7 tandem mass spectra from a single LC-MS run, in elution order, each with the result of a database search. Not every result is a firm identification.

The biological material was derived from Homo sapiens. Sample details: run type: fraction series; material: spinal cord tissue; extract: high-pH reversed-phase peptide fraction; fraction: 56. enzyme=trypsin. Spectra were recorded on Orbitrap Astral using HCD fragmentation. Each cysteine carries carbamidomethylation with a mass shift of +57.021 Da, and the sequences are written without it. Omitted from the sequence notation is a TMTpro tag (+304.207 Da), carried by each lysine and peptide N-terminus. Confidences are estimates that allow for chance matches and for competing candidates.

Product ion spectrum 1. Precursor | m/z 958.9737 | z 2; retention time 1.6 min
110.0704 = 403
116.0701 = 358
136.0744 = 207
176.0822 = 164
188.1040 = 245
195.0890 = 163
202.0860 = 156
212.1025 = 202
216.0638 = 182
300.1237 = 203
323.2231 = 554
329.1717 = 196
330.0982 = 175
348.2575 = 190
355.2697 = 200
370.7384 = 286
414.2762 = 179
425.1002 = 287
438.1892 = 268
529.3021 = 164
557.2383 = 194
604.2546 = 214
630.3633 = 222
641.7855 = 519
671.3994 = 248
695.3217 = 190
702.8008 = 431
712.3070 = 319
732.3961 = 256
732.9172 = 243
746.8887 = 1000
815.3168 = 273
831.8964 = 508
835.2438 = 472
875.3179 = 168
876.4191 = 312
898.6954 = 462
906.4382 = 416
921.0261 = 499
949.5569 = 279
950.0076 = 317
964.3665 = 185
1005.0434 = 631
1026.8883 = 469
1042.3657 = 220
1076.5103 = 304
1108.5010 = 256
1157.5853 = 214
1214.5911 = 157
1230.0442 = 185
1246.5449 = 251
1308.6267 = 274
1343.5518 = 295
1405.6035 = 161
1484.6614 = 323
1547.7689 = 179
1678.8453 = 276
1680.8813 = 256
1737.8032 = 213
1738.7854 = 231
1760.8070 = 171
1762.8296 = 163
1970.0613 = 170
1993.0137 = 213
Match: no reliable match

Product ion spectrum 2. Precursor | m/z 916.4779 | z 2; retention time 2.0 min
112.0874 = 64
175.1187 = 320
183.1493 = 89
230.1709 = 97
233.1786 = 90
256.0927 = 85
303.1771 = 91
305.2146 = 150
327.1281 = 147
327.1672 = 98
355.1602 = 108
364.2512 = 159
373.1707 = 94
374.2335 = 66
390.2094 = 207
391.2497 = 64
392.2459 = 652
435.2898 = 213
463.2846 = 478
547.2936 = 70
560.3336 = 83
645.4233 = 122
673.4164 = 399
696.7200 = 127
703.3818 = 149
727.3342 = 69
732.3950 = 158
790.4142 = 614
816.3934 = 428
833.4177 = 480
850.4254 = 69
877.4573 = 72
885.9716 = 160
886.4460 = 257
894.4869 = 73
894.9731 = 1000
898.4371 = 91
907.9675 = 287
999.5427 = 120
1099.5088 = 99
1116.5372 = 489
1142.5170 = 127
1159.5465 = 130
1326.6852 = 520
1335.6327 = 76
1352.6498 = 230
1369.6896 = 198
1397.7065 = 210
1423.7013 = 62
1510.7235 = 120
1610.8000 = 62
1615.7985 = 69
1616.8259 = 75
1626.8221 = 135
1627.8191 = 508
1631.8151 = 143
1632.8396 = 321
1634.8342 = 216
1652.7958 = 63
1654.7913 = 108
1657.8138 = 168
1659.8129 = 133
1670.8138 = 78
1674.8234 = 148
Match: SAPLPNDSQAR(cit)SGAR, probability 90%
Elemental formula: C69[13C]7H127N23[15N]2O27
Cleavages seen: 9 of 14
Species: Homo sapiens
Order not shown by the fragments: P5-D7, S8-A10, G13-A14
Peaks accounted for: {"112.0874": "imm(R-17)", "175.1187": "y1", "303.1771": "y3", "305.2146": "tag ion", "327.1281": "int PND", "364.2512": "a1", "390.2094": "y4", "392.2459": "b1", "435.2898": "a2", "463.2846": "b2", "547.2936": "y5", "560.3336": "b3", "645.4233": "a4", "673.4164": "b4", "816.3934": "y8-17", "833.4177": "y8", "907.9675": "precursor-17(2+)", "999.5427": "b7", "1142.5170": "y11-17", "1159.5465": "y11", "1352.6498": "y13-17", "1369.6896": "y13", "1423.7013": "y14-17"}

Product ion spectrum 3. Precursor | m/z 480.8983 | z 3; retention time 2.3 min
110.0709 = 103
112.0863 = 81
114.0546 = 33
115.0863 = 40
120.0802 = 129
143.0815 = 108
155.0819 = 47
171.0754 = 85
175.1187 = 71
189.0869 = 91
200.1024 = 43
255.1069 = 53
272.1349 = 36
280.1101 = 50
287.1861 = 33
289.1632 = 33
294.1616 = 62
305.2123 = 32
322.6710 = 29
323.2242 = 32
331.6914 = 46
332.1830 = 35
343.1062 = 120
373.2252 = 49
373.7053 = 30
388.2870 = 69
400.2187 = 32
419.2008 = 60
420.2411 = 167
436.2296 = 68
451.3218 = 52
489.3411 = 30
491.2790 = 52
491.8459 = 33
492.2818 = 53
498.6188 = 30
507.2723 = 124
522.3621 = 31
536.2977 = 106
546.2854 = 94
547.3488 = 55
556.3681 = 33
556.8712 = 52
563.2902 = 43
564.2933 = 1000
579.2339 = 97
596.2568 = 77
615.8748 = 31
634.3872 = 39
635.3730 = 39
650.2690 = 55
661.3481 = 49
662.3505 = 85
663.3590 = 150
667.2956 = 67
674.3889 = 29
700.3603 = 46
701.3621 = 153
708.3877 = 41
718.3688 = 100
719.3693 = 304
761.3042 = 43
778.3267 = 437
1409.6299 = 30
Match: unidentified

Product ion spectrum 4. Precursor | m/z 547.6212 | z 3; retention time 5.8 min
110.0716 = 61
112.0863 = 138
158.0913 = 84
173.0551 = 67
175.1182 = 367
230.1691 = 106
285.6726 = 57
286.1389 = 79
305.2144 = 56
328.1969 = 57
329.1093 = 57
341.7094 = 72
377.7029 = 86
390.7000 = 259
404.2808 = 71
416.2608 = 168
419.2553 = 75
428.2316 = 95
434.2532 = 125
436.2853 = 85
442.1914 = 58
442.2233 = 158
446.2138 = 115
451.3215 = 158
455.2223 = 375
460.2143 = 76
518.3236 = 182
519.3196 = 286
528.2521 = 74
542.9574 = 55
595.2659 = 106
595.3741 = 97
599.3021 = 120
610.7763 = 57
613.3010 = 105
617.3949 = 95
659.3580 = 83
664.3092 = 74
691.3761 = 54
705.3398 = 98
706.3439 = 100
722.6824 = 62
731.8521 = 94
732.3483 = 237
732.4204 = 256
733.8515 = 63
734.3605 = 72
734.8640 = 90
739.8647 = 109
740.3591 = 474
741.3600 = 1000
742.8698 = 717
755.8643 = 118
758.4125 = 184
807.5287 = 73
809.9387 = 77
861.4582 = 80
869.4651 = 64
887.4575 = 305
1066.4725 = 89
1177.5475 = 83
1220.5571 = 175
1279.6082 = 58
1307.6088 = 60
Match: not identified

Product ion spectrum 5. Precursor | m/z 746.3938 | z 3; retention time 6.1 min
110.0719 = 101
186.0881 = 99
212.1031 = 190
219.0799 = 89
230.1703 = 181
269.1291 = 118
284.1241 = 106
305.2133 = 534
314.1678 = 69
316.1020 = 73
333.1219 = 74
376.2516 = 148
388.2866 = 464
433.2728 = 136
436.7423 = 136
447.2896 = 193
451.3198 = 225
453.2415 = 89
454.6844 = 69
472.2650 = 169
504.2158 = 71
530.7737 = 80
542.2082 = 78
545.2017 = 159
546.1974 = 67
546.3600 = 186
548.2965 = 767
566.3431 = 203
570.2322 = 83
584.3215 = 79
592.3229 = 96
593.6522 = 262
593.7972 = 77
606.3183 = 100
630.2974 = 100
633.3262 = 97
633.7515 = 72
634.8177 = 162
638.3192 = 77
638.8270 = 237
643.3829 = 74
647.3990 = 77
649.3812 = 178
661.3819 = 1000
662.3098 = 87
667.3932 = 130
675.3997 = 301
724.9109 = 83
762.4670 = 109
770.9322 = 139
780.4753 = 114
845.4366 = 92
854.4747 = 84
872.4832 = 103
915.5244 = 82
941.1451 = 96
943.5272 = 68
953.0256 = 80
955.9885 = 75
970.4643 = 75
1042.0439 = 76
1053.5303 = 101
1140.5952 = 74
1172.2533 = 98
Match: unknown

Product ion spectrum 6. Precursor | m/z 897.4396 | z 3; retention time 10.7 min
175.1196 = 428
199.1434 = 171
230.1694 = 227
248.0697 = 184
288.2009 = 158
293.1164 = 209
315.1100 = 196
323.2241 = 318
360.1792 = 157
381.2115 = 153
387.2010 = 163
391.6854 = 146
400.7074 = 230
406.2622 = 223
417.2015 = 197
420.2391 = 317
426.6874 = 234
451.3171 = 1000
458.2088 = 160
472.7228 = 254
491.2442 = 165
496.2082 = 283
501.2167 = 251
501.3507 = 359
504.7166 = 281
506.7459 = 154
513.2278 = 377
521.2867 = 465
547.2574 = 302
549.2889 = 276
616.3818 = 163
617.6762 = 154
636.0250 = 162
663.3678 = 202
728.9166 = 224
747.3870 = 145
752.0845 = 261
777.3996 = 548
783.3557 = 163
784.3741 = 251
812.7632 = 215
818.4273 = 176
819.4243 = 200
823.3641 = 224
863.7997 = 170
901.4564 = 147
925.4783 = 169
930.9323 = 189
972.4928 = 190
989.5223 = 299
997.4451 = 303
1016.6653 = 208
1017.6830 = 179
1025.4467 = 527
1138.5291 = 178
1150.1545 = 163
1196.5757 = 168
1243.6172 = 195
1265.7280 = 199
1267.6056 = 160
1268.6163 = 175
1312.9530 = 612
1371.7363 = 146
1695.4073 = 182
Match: TDM(ox)DNQIVVSDYAQMDR(cit)VLR, probability 35%
Peaks accounted for: {"175.1196": "y1", "288.2009": "y2", "387.2010": "y6-17(2+)", "406.2622": "b1", "521.2867": "b2", "783.3557": "b4", "901.4564": "y7-17", "972.4928": "y8-17", "989.5223": "y8", "1025.4467": "b6", "1138.5291": "b7", "1267.6056": "y10", "1268.6163": "y10 13C"}

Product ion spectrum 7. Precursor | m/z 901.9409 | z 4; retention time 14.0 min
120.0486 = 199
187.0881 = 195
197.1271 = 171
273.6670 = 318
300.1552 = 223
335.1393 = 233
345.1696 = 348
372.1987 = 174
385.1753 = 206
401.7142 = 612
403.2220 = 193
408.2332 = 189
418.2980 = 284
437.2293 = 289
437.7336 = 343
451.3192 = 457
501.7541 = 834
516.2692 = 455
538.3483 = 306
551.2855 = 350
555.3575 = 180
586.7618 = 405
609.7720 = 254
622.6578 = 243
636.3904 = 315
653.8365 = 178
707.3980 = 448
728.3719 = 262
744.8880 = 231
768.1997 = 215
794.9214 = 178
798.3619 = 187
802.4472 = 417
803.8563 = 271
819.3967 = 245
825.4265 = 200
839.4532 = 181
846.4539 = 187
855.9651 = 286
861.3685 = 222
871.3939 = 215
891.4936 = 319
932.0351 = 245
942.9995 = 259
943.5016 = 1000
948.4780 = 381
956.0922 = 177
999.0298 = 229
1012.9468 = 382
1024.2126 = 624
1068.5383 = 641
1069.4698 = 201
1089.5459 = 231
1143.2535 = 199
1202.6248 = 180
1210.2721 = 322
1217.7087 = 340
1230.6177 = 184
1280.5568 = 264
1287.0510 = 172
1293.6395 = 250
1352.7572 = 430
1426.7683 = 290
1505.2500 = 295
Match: SHCIAEVENDEMPADLPSLAADFVESK and a sodium ion in place of a proton (+21.982 Da), position not fixed by the fragments, probability 40%
Peaks accounted for: {"300.1552": "int AEV", "345.1696": "b3(2+)", "401.7142": "b4(2+)", "437.2293": "b5(2+)", "451.3192": "y1", "501.7541": "b6(2+)", "538.3483": "y2", "551.2855": "b7(2+)", "839.4532": "y13-18(2+)", "871.3939": "b12(2+)", "1012.9468": "b15(2+)", "1069.4698": "b16(2+)", "1230.6177": "b8", "1293.6395": "y21-17(2+)", "1352.7572": "y10-18"}